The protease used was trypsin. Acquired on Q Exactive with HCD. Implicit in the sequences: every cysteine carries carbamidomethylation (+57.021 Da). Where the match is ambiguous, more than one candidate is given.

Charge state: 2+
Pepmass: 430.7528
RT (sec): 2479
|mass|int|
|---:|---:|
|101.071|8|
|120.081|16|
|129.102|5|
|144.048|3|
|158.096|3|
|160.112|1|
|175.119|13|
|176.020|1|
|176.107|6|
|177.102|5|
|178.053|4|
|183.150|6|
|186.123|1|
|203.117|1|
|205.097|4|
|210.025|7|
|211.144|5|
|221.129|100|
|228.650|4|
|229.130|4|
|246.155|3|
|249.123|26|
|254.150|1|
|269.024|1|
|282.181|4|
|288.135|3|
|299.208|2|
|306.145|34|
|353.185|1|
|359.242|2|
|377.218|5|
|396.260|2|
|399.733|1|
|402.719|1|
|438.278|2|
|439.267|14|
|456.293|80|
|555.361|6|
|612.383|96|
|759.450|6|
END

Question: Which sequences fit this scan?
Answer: TFGVPIAR
Probability correct: 0.99

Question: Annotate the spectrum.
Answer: a(2) 221.129; y(6) 612.383; y(4) 456.293; b(3) 306.145; b(2) 249.123; imm F 120.081; y(4)-NH3 439.267; y(1) 175.119; y(7) 759.450; internal PI-CO 183.150; y(5) 555.361; internal PI 211.144; internal FG-CO 177.102; y(4)++ 228.650; internal FG 205.097; y(2)-NH3 229.130; internal PIA 282.181; y(2) 246.155; b(3)-H2O 288.135; y(3) 359.242; internal GVP 254.150

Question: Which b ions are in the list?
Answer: b2 and b3.

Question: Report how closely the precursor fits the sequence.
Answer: The error is -0.6 ppm, given a calculated m/z of 430.7531.

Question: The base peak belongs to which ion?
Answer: The ion a(2) accounts for m/z 221.129: the first 2 residues (TF), charge 1+, minus CO.